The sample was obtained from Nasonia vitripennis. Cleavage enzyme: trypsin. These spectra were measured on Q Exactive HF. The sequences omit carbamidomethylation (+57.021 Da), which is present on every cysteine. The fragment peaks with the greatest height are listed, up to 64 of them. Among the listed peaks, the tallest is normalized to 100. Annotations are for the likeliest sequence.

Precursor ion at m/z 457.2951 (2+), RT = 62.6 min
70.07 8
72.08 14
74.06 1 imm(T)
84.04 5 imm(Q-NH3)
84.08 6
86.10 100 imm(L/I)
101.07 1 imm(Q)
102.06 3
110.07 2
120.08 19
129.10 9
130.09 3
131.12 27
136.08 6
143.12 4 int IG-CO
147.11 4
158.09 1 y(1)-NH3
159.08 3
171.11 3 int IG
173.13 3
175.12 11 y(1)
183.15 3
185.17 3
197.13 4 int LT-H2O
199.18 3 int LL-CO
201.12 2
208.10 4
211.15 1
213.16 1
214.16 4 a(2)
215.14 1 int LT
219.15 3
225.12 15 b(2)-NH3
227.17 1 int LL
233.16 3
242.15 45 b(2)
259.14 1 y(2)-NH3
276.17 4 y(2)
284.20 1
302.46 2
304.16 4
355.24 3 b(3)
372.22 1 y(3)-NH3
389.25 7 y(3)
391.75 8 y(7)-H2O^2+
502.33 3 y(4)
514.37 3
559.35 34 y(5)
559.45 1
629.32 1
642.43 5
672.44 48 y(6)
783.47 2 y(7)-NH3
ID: LQIGLLTR 0.99
Modifications: none
Elemental formula: C41H76N12O11
Share of listed intensity explained: 68%
Bond coverage: 6 of 7
Stretches of unproven order: L1-Q2